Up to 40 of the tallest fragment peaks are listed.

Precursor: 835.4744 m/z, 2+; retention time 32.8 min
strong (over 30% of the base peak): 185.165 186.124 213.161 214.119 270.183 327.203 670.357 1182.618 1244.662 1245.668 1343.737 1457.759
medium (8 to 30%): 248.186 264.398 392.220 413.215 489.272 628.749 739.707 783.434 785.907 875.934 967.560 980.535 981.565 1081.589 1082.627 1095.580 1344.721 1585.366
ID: NVIVYNAIISGIHEK - high
Modified residues: none
Molecular formula: C76H124N20O22
Calculated mass: 1668.9199 Da
Precursor mass error: +8.6 ppm
Matched intensity: 64%
Observed mass: 1668.934 Da
Residues the ladder does not order: N1-V2, A7-I8, S10-I12, H13-K15
Peak annotations: 185.165 = internal-VI-CO, 186.124 = a2, 213.161 = internal-VI, 214.119 = b2, 327.203 = b3, 392.220 = y7++, 413.215 = y3, 670.357 = y6, 783.434 = y7, 967.560 = y9, 1081.589 = y10, 1244.662 = y11, 1245.668 = y11 iso1, 1343.737 = y12

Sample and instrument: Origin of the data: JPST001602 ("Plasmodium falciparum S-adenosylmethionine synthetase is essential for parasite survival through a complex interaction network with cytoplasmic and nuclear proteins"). Sample conditions: organism: Plasmodium falciparum; strain: NF54; extract: streptavidin pull-down of biotinylated proteins; method: nanoLC-MS/MS Orbitrap Exploris 480 DDA positive mode. Peptides were produced with trypsin as the protease. Dissociation method: HCD.